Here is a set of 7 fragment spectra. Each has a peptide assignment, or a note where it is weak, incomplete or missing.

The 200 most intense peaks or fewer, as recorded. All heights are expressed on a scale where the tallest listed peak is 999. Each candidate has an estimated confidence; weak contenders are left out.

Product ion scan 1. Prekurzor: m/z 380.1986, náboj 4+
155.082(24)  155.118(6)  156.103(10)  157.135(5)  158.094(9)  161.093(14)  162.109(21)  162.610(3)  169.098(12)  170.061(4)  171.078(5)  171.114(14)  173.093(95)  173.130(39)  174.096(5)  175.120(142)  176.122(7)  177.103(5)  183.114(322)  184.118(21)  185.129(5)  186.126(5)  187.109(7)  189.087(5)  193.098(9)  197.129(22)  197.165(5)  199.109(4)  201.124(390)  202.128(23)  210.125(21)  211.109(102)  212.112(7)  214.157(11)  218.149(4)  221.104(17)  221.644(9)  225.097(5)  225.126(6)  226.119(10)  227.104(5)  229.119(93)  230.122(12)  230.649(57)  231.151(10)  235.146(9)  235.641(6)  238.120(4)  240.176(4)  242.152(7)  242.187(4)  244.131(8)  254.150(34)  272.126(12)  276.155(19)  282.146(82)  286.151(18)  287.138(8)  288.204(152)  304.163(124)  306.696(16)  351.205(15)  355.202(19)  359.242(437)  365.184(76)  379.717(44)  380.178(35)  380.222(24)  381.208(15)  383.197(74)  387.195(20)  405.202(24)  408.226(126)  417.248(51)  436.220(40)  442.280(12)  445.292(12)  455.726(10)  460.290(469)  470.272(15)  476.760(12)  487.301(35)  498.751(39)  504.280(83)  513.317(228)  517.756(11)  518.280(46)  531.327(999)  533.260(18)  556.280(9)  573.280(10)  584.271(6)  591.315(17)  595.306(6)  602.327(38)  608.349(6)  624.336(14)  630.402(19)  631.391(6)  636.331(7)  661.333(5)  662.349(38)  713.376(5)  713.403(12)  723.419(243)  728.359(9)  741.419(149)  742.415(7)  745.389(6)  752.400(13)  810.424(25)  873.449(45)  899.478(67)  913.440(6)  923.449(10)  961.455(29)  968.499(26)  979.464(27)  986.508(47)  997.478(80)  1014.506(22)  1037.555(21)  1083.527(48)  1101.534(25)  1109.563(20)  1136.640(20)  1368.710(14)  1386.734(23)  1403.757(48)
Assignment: HTPFYALPSSLER
Confidence: 90%
Modifications: none; Monoisotopic mass: 1516.7674 Da; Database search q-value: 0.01; From protein: YEATS domain-containing protein 2 (YEATS2, Q9ULM3); Location: 394-406
Matched peaks: 158.094 -> y1-17; 175.120 -> y1; 176.122 -> y1 13C; 221.104 -> b2-18; 244.131 -> y4-17(2+); 286.151 -> y2-18; 287.138 -> y2-17; 304.163 -> y2; 417.248 -> y3; 498.751 -> b9-18(2+); 504.280 -> y4; 518.280 -> y9(2+); 591.315 -> y5; 986.508 -> a9; 1014.506 -> b9; 1083.527 -> b10-18; 1101.534 -> b10

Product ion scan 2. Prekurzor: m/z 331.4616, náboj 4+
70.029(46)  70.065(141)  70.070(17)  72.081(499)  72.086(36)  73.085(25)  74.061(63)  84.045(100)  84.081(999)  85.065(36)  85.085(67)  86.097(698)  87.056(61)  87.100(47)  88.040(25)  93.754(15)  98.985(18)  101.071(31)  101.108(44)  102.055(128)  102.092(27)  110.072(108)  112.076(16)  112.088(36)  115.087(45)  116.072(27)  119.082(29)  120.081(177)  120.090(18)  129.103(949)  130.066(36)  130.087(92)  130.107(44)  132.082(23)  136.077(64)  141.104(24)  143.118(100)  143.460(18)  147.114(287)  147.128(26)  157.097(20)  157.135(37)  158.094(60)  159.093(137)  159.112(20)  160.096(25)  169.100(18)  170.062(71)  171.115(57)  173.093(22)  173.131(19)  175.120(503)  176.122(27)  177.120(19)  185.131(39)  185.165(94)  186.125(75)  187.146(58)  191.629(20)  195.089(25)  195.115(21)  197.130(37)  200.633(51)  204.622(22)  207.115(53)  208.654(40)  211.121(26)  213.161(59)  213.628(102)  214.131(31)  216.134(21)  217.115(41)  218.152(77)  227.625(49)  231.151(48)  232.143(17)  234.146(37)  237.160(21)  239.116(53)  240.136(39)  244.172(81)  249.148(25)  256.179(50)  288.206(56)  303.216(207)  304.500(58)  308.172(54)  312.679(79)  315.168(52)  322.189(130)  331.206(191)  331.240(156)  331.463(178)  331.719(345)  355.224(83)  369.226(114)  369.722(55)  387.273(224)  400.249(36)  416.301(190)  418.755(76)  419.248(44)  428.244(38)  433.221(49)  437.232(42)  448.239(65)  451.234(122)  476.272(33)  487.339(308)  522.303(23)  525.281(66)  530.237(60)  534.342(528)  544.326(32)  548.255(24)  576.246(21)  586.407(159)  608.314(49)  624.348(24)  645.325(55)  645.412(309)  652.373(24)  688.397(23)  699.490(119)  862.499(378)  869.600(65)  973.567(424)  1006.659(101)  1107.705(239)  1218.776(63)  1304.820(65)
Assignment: SKTHAVLVALKR
Confidence: 99%
Modifications: none; Monoisotopic mass: 1321.8194 Da; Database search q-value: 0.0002; From protein: Proteasome subunit alpha type-1 (PSMA1, P25786); Location: 40-51
Matched peaks: 72.081 -> immonium V; 73.085 -> immonium V 13C; 74.061 -> immonium T; 84.081 -> immonium K-17; 85.085 -> immonium K-17 13C; 86.097 -> immonium L/I; 87.100 -> immonium L/I 13C; 101.108 -> immonium K; 110.072 -> immonium H; 112.088 -> immonium R-17; 158.094 -> y1-17; 159.093 -> b3(2+); 175.120 -> y1; 176.122 -> y1 13C; 208.654 -> y3(2+); 216.134 -> b2; 227.625 -> b4(2+); 244.172 -> y4(2+); 303.216 -> y2; 308.172 -> int. HAV; 312.679 -> b6(2+); 331.463 -> prec(4+); 416.301 -> y3; 418.755 -> b8(2+); 487.339 -> y4; 525.281 -> b5; 586.407 -> y5; 624.348 -> b6; 699.490 -> y6; 869.600 -> y8; 1006.659 -> y9; 1107.705 -> y10; 1218.776 -> y11-17

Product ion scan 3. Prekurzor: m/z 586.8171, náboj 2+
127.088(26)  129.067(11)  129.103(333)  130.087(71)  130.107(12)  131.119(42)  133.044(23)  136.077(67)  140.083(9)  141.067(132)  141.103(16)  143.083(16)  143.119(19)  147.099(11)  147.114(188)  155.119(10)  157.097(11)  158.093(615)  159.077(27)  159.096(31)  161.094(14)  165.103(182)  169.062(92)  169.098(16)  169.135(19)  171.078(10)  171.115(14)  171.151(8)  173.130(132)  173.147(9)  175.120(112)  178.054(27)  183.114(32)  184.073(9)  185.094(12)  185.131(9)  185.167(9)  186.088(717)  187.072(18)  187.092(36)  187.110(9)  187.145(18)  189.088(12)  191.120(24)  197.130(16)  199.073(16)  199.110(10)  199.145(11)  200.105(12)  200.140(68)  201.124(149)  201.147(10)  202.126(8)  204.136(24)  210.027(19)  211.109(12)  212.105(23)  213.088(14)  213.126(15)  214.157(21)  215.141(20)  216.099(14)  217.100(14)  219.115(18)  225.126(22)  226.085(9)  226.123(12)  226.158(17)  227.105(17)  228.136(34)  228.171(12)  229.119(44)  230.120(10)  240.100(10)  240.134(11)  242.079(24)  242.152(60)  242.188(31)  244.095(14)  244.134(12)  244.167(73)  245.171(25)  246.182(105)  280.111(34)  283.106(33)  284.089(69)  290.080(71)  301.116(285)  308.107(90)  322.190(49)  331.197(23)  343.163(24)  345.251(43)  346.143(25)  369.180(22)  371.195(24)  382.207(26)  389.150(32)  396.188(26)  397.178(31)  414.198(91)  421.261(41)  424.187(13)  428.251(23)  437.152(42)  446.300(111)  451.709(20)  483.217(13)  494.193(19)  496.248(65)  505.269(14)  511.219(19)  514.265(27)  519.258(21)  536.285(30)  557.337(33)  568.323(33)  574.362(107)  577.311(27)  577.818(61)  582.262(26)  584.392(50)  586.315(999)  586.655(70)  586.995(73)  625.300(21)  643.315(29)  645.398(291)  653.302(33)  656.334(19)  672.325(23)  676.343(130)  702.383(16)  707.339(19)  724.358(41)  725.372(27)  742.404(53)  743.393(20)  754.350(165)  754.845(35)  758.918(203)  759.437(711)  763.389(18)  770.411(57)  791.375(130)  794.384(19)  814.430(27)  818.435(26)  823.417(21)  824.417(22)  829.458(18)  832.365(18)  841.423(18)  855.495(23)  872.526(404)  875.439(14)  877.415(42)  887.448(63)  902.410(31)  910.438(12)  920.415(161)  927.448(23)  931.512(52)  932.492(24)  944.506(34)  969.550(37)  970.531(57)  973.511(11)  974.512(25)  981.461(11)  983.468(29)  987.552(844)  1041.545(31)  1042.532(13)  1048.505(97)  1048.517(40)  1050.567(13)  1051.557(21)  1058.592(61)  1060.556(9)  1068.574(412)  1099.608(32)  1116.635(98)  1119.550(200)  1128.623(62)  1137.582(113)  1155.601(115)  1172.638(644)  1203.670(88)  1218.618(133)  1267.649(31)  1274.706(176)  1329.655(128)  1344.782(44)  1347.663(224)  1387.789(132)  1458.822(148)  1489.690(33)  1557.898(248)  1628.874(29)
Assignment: NADLNAQTVVK
Confidence: 99%
Modifications: none; Monoisotopic mass: 1171.6197 Da; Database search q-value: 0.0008; From protein: Protein PRRC2C (PRRC2C, Q9Y520); Location: 1516-1526
Matched peaks: 129.103 -> y1-18; 130.087 -> y1-17; 130.107 -> y1-18 13C; 147.114 -> y1; 158.093 -> a2; 159.077 -> int. AD-28; 159.096 -> a2 13C; 169.062 -> b2-17; 171.151 -> int. VV-28; 173.130 -> int. TV-28; 183.114 -> int. TV-18; 186.088 -> b2; 187.072 -> int. AD; 187.092 -> b2 13C; 199.145 -> int. VV; 200.105 -> int. AQ; 200.140 -> int. LN-28; 201.124 -> int. TV; 202.126 -> int. TV 13C; 228.136 -> int. LN; 228.171 -> y2-18; 229.119 -> int. DL; 230.120 -> int. DL 13C; 246.182 -> y2; 283.106 -> b3-18; 284.089 -> b3-17; 301.116 -> b3; 343.163 -> int. DLN; 345.251 -> y3; 396.188 -> b4-18; 397.178 -> b4-17; 414.198 -> b4; 428.251 -> y8-17(2+); 446.300 -> y4; 511.219 -> b5-17; 557.337 -> y5-17; 574.362 -> y5; 577.818 -> prec-18(2+); 645.398 -> y6; 759.437 -> y7; 855.495 -> y8-17; 872.526 -> y8; 910.438 -> b9-17; 969.550 -> y9-18; 970.531 -> y9-17; 987.552 -> y9; 1058.592 -> y10; 1172.638 -> prec

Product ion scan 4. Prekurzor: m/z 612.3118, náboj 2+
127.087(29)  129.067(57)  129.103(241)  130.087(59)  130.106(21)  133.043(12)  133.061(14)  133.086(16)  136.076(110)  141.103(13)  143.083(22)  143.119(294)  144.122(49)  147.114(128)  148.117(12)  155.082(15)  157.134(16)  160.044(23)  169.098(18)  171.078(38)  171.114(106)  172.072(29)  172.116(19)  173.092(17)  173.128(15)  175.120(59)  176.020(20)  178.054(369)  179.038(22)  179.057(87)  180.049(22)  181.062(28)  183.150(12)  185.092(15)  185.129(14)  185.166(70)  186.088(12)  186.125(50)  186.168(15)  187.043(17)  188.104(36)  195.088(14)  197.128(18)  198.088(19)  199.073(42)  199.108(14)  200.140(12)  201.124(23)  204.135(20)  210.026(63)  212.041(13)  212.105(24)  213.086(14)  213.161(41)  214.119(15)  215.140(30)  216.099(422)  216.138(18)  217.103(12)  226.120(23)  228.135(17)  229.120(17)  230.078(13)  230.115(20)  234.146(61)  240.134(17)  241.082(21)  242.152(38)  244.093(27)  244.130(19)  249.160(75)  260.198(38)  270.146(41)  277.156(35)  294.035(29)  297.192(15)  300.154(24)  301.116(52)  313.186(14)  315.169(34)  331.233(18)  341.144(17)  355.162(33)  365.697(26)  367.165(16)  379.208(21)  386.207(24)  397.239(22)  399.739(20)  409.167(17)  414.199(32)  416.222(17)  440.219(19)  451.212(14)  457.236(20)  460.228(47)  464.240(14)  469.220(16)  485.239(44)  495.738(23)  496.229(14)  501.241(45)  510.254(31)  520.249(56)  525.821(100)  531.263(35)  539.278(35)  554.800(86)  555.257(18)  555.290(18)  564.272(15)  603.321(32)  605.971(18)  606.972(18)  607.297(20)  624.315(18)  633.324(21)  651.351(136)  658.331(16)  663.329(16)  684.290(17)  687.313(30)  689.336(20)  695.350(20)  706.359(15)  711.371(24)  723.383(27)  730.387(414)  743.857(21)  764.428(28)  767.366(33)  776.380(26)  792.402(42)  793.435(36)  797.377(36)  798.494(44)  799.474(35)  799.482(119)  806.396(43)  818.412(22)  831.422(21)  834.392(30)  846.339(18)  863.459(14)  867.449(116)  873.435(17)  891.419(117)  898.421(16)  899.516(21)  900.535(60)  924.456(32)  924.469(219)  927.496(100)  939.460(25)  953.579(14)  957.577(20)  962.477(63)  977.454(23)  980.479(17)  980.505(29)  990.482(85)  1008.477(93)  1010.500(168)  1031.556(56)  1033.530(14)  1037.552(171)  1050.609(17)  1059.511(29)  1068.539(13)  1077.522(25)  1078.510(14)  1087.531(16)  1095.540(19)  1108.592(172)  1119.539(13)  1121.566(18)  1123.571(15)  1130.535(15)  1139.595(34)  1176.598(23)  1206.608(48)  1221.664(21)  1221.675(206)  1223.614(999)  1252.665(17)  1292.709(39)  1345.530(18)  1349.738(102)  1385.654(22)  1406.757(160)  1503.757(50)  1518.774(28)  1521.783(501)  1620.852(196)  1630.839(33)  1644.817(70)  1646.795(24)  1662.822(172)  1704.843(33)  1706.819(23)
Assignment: RGTADWFGVSK
Confidence: 90%
Modifications: none; Monoisotopic mass: 1222.6095 Da; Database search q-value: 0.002; From protein: Inactive rhomboid protein 1 (RHBDF1, Q96CC6); Location: 83-93
Matched peaks: 129.103 -> y1-18; 130.087 -> y1-17; 130.106 -> y1-18 13C; 147.114 -> y1; 148.117 -> y1 13C; 216.138 -> y2-18; 234.146 -> y2; 386.207 -> b4; 495.738 -> b9(2+); 501.241 -> b5; 687.313 -> b6; 706.359 -> y6-17; 723.383 -> y6; 806.396 -> a7; 834.392 -> b7; 891.419 -> b8; 990.482 -> b9; 1010.500 -> y9; 1059.511 -> b10-18; 1077.522 -> b10; 1223.614 -> prec

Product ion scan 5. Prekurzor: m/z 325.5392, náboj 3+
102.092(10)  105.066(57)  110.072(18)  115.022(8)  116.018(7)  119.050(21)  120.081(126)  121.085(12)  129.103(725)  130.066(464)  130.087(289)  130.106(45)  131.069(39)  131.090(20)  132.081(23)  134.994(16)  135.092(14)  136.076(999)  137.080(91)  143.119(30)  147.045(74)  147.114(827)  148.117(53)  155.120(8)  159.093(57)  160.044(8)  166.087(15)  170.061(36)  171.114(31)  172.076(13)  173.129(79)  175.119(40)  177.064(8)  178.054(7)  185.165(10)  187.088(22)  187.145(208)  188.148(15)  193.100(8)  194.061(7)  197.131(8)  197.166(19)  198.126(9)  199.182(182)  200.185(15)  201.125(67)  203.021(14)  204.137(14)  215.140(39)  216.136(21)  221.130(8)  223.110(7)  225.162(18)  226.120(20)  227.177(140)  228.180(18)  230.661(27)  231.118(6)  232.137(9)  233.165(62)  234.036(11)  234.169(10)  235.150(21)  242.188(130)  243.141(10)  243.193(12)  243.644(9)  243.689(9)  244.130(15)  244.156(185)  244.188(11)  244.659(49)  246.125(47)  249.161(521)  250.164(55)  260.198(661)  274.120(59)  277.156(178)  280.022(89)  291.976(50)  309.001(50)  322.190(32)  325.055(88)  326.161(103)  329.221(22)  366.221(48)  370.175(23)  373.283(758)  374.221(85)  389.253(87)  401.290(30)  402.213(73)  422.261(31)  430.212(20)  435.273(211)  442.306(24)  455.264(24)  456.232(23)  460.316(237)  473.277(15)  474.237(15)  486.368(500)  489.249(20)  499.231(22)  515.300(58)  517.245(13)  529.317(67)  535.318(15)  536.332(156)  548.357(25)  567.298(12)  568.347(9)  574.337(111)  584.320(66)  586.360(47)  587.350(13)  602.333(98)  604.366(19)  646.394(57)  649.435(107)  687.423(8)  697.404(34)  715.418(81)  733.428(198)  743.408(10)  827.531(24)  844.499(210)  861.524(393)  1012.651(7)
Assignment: LKSWSLIK
Confidence: 99%
Modifications: none; Monoisotopic mass: 973.5961 Da; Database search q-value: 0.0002; From protein: Proline-rich protein 3 (PRR3, P79522); Location: 133-140
Matched peaks: 129.103 -> y1-18; 130.087 -> y1-17; 130.106 -> y1-18 13C; 131.090 -> y1-17 13C; 147.114 -> y1; 148.117 -> y1 13C; 159.093 -> immonium W; 173.129 -> int. SL-28; 187.145 -> y3(2+); 199.182 -> int. LI-28; 200.185 -> int. LI-28 13C; 201.125 -> int. SL; 216.136 -> y5(3+); 225.162 -> b2-17; 227.177 -> int. LI; 228.180 -> int. LI 13C; 230.661 -> y4(2+); 242.188 -> b2; 243.193 -> b2 13C; 246.125 -> int. SW-28; 260.198 -> y2; 274.120 -> int. SW; 329.221 -> b3; 373.283 -> y3; 402.213 -> int. KSW; 422.261 -> y7-18(2+); 442.306 -> y4-18; 460.316 -> y4; 474.237 -> int. SWSL; 489.249 -> int. KSWS; 515.300 -> b4; 574.337 -> a5; 584.320 -> b5-18; 602.333 -> b5; 646.394 -> y5; 687.423 -> a6; 697.404 -> b6-18; 715.418 -> b6; 733.428 -> y6; 844.499 -> y7-17; 861.524 -> y7

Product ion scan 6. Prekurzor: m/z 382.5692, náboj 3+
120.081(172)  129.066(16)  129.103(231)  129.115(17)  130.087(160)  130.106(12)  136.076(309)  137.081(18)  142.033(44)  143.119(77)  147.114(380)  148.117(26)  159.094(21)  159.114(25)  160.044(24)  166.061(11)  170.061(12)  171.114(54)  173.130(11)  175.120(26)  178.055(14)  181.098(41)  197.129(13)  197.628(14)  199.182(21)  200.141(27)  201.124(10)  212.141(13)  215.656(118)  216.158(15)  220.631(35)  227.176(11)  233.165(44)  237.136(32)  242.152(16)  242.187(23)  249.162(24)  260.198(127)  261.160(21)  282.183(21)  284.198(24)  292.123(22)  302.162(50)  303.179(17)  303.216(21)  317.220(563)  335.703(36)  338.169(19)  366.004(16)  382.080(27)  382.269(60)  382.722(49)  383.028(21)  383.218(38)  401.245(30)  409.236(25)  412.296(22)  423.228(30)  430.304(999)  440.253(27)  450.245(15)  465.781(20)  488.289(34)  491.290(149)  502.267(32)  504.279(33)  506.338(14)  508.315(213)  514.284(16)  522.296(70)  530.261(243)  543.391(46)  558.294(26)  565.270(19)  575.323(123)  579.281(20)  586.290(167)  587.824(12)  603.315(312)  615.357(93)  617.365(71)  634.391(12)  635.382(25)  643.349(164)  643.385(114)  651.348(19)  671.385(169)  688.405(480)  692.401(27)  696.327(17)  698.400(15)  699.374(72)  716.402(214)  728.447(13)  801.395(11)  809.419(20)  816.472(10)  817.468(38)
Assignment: ALGDVFLLIGK
Confidence: 65%
Also possible: ALGDVFLLGIK (confidence 35%)
The peaks leave doubt about the order of one residue pair.
Matched peaks, taking the likeliest candidate: 120.081 -> immonium F; 129.103 -> y1-18; 130.087 -> y1-17; 130.106 -> y1-18 13C; 143.119 -> int. LG-28; 147.114 -> y1; 148.117 -> y1 13C; 159.114 -> y3(2+); 171.114 -> int. LG; 199.182 -> int. LL-28; 215.656 -> y4(2+); 216.158 -> y4(2+) 13C; 227.176 -> int. LL; 233.165 -> int. FL-28; 242.152 -> b3; 261.160 -> int. FL; 284.198 -> int. LIG; 317.220 -> y3; 412.296 -> y4-18; 430.304 -> y4; 543.391 -> y5; 575.323 -> a6; 603.315 -> b6; 688.405 -> a7; 716.402 -> b7

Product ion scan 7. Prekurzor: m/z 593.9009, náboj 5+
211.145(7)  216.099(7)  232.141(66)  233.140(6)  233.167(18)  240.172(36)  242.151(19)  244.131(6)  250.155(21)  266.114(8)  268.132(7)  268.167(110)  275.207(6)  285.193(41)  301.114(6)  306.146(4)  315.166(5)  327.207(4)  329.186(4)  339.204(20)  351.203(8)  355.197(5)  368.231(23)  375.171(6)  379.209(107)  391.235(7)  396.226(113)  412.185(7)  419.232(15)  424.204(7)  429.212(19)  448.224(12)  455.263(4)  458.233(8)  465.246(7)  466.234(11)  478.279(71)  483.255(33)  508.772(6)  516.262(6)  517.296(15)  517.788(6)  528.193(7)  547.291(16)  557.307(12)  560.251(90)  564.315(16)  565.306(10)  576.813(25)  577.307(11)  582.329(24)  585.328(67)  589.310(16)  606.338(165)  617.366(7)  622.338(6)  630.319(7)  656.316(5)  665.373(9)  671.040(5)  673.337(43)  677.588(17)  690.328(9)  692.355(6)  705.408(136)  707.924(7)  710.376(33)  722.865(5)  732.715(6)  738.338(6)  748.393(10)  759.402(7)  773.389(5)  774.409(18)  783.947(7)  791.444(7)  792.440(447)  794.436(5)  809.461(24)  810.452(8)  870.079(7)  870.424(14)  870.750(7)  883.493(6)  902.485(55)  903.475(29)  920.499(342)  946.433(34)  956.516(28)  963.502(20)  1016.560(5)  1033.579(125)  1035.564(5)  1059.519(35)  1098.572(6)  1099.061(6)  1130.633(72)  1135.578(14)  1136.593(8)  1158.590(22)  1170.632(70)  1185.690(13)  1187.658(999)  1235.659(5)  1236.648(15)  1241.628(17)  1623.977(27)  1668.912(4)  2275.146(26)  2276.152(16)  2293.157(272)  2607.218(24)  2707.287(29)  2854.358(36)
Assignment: KDGQMLPGEDEPLHALVTANTMENVKK
Confidence: 60%
Matched peaks: 244.131 -> b2; 275.207 -> y2; 412.185 -> b4-17; 429.212 -> b4; 508.772 -> y9-18(2+); 560.251 -> b5; 617.366 -> y5; 656.316 -> b6-17; 665.373 -> y12-18(2+); 673.337 -> b6; 732.715 -> y20(3+); 883.493 -> y16(2+); 963.502 -> y8; 1135.578 -> y10; 1668.912 -> y15; 2275.146 -> y21-18; 2276.152 -> y21-18 13C; 2293.157 -> y21

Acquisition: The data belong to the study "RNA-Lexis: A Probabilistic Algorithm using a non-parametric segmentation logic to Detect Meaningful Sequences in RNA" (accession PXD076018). Sample from Homo sapiens. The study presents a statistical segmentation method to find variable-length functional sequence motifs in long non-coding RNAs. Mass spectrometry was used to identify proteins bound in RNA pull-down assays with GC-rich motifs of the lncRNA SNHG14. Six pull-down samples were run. enzyme=trypsin. Instrument | Orbitrap Exploris 480. Peaks come from MaxQuant's processed lists, in which most multiply charged fragments are given as 1+.